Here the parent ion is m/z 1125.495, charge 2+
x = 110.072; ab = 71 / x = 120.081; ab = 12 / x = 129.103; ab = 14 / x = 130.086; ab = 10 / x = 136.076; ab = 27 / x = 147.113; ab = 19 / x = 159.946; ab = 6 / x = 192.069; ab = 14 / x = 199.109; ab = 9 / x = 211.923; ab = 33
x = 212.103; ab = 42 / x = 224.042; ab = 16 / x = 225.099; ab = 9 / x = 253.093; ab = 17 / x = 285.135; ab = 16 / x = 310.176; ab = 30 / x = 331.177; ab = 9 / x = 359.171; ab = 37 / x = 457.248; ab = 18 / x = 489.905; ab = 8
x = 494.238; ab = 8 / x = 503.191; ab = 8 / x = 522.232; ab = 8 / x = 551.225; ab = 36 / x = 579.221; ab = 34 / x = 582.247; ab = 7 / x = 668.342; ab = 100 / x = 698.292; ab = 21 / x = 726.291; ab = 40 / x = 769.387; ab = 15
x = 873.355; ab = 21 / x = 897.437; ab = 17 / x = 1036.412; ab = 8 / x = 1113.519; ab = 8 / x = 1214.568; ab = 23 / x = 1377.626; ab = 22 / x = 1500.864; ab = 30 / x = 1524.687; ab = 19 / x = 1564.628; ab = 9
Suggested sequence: YYDHFFYTTDGATPNFYK
Certainty: very high, 99%
Also possible: none
Modifications: none; Chemical formula: C109H136N22O31; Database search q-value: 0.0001; Species: Bacillus subtilis; Precursor neutral mass: 2248.975 Da; Residues the ladder does not order: Y1-H4, T9-D10, G11-A12, P14-N15
Ions assigned: y5 = 668.342; imm H = 110.072; int PN = 212.103; b5 = 726.291; int PNF = 359.171; a4 = 551.225; b4 = 579.221; y2 = 310.176; imm Y = 136.076; y11 = 1214.568; y12 = 1377.626; b6 = 873.355; a5 = 698.292; y13 = 1524.687; y1 = 147.113; y3 = 457.248; int DH = 253.093; y8 = 897.437; int HF = 285.135; y6 = 769.387; y1-H2O = 129.103; imm F = 120.081; y1-NH3 = 130.086; int DH-CO = 225.099; int TP = 199.109; b13-H2O = 1564.628; b7 = 1036.412; y10 = 1113.519; int PNFY = 522.232

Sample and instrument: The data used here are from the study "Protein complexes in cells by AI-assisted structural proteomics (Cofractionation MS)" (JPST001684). organism=Bacillus subtilis subsp. subtilis str. 168. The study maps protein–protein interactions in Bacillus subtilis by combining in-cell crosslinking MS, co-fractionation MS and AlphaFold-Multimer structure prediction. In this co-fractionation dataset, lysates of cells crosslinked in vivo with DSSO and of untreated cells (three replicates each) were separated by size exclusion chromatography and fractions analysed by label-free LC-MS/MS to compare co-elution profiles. The sample: strain: 168. Protease used: trypsin. MS used: Q Exactive.